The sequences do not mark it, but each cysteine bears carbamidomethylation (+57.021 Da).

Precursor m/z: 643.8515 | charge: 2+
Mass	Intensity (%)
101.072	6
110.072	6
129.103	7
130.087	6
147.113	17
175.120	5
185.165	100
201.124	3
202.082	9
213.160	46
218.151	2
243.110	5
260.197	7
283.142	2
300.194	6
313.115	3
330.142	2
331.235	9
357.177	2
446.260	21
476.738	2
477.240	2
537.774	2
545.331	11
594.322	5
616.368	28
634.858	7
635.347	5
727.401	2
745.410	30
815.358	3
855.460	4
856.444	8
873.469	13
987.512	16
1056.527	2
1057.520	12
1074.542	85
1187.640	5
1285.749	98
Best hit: VLSNQEAVDAIK, secure
PTMs: none; Theoretical neutral mass: 1285.6878 Da; Precursor error: +0.5 ppm; Share of listed intensity explained: 78%; From protein: Probable protein phosphatase 2C 58 (At4g28400, Q93YW5); Protein positions: 239-250; Species: Arabidopsis thaliana; Precursor neutral mass: 1285.688 Da; Order not shown by the fragments: none
Peak annotations: 147.113 (y(1)+), 260.197 (y(2)+), 331.235 (y(3)+), 446.260 (y(4)+), 545.331 (y(5)+), 616.368 (y(6)+), 745.410 (y(7)+), 873.469 (y(8)+), 987.512 (y(9)+), 1074.542 (y(10)+), 537.774 (y(10)++), 1187.640 (y(11)+), 594.322 (y(11)++), 213.160 (b(2)+), 300.194 (b(3)+), 129.103 (y(1)-H2O+), 130.087 (y(1)-NH3+), 727.401 (y(7)-H2O+), 855.460 (y(8)-H2O+), 856.444 (y(8)-NH3+), 1056.527 (y(10)-H2O+), 1057.520 (y(10)-NH3+), 185.165 (a(2)+), 635.347 (p-NH3++), 201.124 (LS internal), 202.082 (SN internal), 243.110 (NQ internal), 330.142 (SNQ internal), 357.177 (AVDA internal), 101.072 (imm(Q))

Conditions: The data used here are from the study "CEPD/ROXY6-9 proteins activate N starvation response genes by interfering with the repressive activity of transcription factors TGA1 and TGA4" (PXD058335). Origin (species): Arabidopsis thaliana. Recorded for this sample: strain: Col-0; material: root; treatment: biotin 150 µM, 1 h; extract: streptavidin pull-down of biotinylated proteins. Protease: trypsin. The spectra were recorded on Q Exactive HF. Where isotope peaks gave a fragment's charge, it was converted to its singly charged m/z.